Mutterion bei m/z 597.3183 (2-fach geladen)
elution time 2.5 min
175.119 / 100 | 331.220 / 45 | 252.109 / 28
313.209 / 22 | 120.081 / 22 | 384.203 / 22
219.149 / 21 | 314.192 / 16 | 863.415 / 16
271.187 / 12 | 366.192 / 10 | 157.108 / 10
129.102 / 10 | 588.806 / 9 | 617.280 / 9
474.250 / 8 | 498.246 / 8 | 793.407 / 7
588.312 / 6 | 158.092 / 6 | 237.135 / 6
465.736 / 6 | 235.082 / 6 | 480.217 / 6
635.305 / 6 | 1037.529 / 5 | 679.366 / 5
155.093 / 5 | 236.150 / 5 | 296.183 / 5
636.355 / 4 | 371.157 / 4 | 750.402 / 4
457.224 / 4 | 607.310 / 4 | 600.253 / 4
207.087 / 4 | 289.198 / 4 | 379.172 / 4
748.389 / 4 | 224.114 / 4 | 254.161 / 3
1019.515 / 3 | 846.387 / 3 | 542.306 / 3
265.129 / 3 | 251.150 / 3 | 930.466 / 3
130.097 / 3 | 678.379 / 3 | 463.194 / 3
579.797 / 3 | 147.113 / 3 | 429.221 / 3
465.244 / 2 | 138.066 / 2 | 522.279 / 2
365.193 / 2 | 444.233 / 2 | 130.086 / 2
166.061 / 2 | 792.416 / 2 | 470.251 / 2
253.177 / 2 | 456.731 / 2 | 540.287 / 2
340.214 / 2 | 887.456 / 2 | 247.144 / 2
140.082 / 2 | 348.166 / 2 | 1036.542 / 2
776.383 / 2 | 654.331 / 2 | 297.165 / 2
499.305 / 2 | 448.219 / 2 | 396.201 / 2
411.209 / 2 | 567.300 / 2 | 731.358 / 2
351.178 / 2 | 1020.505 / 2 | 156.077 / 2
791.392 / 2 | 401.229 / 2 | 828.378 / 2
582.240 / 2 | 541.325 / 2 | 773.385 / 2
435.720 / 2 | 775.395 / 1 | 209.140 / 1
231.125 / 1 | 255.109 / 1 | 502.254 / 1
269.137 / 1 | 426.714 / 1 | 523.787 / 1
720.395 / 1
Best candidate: FVHNHLDRR
Estimated probability: 0.99
Chemical formula: C52H80N20O13; Mass error: +0.6 ppm; Order taken from the database: none
Peaks accounted for:
F immonium 120.08
y1-H2O 157.11
y1-NH3 158.09
y1 175.12
VH-CO internal 209.14
a2 219.15
HN-CO internal 224.11
VH internal 237.14
b2 247.14
HL internal 251.15
HN internal 252.11
y2-H2O 313.21
y2-NH3 314.19
y2 331.22
VHN internal 351.18
NHL internal 365.19
b3-H2O 366.19
b3 384.20
y3-NH3 429.22
y7-H2O++ 465.24
y7-NH3++ 465.74
a4 470.25
y7++ 474.25
NHLD internal 480.22
b4 498.25
HNHL internal 502.25
HLDR internal 522.28
y8++ 523.79
y4-H2O 541.33
y4-NH3 542.31
p-H2O++ 588.31
p-NH3++ 588.81
a5 607.31
b5 635.31
y5-H2O 678.38
y5-NH3 679.37
a6 720.40
b6-NH3 731.36
b6 748.39
y6-H2O 792.42
y6-NH3 793.41
b7-NH3 846.39
b7 863.42
y7-NH3 930.47
b8 1019.52

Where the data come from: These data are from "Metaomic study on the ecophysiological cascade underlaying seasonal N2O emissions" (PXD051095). Bead-beating in TEAB/NaDOC/B-PER, TCA precipitation, urea, DTT/IAA, trypsin digestion, HLB SPE; nanoLC C18 150-min gradient on Q Exactive Plus, DDA top10 HCD. Recorded for this sample: organism: wastewater treatment plant microbial community; extract: total protein, tryptic peptides. Proteolytic enzyme: trypsin. Fragmentation was carried out by HCD, with Q Exactive Plus as the instrument.